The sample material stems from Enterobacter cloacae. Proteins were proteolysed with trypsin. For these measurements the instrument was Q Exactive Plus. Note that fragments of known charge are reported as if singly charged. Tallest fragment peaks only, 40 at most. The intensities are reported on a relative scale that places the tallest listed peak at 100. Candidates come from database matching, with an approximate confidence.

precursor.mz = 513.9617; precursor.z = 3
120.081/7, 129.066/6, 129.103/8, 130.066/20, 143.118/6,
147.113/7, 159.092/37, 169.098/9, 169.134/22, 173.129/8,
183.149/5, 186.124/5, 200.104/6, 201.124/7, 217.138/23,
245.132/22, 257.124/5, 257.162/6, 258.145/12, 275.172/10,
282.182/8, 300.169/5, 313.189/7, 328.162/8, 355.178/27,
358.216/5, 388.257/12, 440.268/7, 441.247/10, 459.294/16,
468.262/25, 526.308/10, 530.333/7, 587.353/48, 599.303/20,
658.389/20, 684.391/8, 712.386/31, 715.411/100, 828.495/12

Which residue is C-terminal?
It is lysine (K).

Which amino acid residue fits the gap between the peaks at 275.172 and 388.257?
A residue mass of 113.084, that of leucine or isoleucine (L/I), matches the observed gap of 113.085.

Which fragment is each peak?
715.411: y8 | 587.353: y6 | 159.092: Imm-W | 712.386: b6 | 355.178: int. PAW | 468.262: int. LPAW | 217.138: a2 | 245.132: b2 | 658.389: y7 | 459.294: y4 | 258.145: y2-NH3 | 828.495: y9 | 388.257: y3 | 526.308: b5 | 275.172: y2 | 169.098: int. PA | 129.103: y1-H2O | 282.182: int. LPA | 684.391: a6 | 147.113: y1 | 530.333: y5 | 313.189: int. ALQ | 257.162: y2-H2O | 200.104: int. AGA | 129.066: int. GA | 358.216: b3 | 257.124: int. GAGA | 300.169: int. WL

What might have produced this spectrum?
LMLPAWLGAGAALQK, confident, 99%

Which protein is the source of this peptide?
Phosphoenolpyruvate carboxylase (ppc, A0AAW6NL08), residues 726 to 740 (not unique: other genes encoding it, 1).

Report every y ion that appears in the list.
y1, y2, y3, y4, y5, y6, y7, y8 and y9.